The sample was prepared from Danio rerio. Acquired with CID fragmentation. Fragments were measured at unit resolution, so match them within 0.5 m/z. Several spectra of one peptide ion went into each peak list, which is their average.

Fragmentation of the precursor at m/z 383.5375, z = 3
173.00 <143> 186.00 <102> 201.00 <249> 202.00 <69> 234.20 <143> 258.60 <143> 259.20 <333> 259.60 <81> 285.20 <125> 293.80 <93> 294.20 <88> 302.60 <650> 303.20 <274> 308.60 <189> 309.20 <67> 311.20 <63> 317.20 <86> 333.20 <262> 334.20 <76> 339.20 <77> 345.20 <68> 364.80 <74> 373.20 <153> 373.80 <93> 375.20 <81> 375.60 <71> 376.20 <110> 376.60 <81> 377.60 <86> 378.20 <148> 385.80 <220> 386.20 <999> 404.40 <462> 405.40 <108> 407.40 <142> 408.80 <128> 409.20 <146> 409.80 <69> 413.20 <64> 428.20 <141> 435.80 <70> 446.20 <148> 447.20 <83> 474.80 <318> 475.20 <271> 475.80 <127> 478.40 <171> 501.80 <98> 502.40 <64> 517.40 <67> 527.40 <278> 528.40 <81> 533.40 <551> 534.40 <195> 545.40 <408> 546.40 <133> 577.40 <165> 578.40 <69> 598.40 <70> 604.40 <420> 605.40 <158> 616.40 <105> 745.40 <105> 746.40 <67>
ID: TVMGGVAEAVSK
Match confidence: high, 99%
Monoisotopic mass: 1147.5907 Da; Share of listed intensity explained: 43%; Residues the ladder does not order: T1-V2, M3-G5
Peak identities: y2+ 234.20; y6++ 302.60; y3+ 333.20; b8++ 373.20; y4+ 404.40; y4+ isotope 405.40; b9++ 408.80; b5-H2O+ 428.20; b5+ 446.20; y10++ 474.80; b11++ 501.80; y5+ 533.40; y5+ isotope 534.40; b6+ 545.40; b6+ isotope 546.40; b7-H2O+ 598.40; y6+ 604.40; y6+ isotope 605.40; b7+ 616.40; b8+ 745.40